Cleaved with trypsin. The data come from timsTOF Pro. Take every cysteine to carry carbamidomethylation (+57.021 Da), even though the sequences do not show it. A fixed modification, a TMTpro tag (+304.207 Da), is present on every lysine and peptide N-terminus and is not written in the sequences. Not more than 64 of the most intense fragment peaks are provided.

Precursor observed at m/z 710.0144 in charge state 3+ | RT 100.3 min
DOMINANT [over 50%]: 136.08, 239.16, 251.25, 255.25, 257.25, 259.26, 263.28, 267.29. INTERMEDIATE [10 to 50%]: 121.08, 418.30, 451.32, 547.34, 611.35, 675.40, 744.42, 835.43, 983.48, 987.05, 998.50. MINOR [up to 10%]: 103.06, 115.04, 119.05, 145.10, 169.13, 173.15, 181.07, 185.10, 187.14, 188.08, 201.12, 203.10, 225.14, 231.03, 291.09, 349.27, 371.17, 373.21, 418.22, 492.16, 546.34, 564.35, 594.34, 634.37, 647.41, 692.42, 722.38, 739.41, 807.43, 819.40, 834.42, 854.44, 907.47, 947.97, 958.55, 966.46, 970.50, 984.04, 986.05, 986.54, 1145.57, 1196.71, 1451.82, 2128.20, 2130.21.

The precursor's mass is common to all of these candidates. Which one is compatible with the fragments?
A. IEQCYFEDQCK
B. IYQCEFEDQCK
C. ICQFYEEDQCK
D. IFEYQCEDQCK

A, IEQCYFEDQCK. Matching b and y ions: 11 for A, 8 for B, 7 for C and 7 for D.

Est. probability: 99%
Marked peaks:
136.08: immonium Y
835.43: b4
675.40: b3
547.34: b2
611.35: y2
451.32: y1
998.50: b5
983.48: y5
418.30: b1
807.43: a4
739.41: y3
722.38: y3-NH3
854.44: y4
970.50: a5
966.46: y5-NH3
1145.57: b6
647.41: a3